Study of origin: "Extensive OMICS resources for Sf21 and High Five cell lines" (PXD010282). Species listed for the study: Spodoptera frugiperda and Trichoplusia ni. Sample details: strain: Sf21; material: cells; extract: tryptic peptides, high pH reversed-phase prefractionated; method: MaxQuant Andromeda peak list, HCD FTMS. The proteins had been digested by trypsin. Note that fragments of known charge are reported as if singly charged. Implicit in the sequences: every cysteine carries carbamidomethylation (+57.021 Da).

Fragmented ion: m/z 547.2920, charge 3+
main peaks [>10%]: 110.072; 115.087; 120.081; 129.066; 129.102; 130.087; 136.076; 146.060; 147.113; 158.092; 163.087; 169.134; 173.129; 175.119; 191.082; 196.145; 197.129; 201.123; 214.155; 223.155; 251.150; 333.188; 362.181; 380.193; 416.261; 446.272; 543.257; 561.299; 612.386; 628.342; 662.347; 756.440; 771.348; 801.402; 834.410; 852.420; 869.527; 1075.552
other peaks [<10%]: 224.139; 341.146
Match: HIEYPMLKPDQIR (0.99)
Modified residues: none
Chemical formula: C74H118N20O20S
Calculated monoisotopic mass: 1638.8552 Da
Precursor error: -0.6 ppm
Share of listed intensity explained: 41%
Explained peaks:
- immonium H, 110.07
- immonium Y, 136.08
- y1-NH3, 158.09
- y1, 175.12
- a2, 223.16
- b2, 251.15
- int(PDQ), 341.15
- b3-H2O, 362.18
- b3, 380.19
- y3, 416.26
- b4, 543.26
- y5, 628.34
- y6, 756.44
- b6, 771.35
- y7, 869.53